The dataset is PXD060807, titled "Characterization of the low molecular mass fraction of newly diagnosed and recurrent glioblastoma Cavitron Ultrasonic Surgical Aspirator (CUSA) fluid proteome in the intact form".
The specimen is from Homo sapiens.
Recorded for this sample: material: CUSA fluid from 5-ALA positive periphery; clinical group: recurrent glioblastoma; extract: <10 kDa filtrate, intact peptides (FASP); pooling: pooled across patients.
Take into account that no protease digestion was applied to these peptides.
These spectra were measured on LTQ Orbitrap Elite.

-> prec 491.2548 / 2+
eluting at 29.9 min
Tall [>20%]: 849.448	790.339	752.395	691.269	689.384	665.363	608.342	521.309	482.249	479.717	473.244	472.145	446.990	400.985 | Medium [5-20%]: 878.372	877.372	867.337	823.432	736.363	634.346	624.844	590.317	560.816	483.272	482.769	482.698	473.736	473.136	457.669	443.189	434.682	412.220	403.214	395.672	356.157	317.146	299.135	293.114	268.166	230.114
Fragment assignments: 608.342: y6; 665.363: y7 +G; 752.395: y8 +S; 823.432: y9 +A; 412.220: y9(2+); 230.114: b3 +ASA; 317.146: b4 +S; 403.214: y9-H2O(2+); 299.135: b4-H2O; 356.157: b5-H2O; 482.249: prec-H2O(2+)
Interpretation: ASASGGFGTKV
Chance of being right: 0.90
PTMs: none; Formula: C42H68N12O15; Monoisotopic mass: 980.4927 Da; Explained intensity: 38%; Bond coverage: 4 of 10; Observed mass: 980.495 Da; Residues the ladder does not order: A1-S2, G6-V11